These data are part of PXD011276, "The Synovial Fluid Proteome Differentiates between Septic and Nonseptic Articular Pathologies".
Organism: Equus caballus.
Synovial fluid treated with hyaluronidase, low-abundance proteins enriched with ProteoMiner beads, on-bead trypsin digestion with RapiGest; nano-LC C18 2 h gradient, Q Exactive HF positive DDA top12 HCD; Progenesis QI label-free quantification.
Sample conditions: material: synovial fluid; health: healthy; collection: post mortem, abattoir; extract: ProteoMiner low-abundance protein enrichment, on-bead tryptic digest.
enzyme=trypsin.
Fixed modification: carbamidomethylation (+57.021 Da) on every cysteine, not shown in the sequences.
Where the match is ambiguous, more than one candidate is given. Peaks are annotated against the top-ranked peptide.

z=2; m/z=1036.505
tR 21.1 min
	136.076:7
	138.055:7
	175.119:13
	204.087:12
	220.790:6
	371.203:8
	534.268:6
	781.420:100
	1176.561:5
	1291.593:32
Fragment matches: y(1) +R 175.12 | y(6) 781.42 | b(11) 1291.59
Candidate peptides:
1) QKCKEM(ox)NADAVFAFQLR	about even
Precursor neutral mass: 2070.995 Da